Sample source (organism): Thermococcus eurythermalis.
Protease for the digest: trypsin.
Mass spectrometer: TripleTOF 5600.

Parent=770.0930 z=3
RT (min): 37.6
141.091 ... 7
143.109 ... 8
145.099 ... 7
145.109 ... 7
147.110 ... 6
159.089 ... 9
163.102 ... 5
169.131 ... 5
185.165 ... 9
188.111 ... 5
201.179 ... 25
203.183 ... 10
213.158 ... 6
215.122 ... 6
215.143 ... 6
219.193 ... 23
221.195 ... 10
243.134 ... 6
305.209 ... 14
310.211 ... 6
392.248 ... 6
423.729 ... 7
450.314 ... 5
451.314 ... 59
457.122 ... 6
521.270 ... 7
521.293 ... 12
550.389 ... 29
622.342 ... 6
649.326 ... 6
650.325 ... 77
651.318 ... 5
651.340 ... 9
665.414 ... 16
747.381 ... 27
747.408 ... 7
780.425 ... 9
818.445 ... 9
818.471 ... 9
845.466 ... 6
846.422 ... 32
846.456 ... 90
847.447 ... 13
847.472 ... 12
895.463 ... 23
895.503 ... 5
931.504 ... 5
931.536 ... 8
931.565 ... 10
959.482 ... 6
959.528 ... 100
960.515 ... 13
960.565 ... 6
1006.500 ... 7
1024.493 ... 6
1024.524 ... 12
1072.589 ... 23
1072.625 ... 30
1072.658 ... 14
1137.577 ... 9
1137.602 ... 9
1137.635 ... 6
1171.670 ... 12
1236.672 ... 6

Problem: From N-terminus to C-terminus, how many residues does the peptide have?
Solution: 15 amino acid residues.

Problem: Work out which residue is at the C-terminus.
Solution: That is lysine (K).

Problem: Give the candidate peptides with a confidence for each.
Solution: [iTRAQ8plex]-SEEPVLLVIEDDDVK[iTRAQ8plex] - secure

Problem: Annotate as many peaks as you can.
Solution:
- internal VL-CO, 185.17
- internal VL, 213.16
- internal IE, 243.13
- internal PVL, 310.21
- b1, 392.25
- y1, 451.31
- b2, 521.29
- y2, 550.39
- a3, 622.34
- b3, 650.33
- y3, 665.41
- b4, 747.38
- y4, 780.43
- b5, 846.46
- y5, 895.46
- b6, 959.53
- y6-H2O, 1006.50
- y6, 1024.52
- b7, 1072.63
- y7, 1137.60
- b8, 1171.67
- y8, 1236.67

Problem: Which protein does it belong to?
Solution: Aldehyde:ferredoxin oxidoreductase (TEU_10675, A0A097QWD5), residues 119 to 133.

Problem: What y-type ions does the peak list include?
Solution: y1, y2, y3, y4, y5, y6, y7 and y8.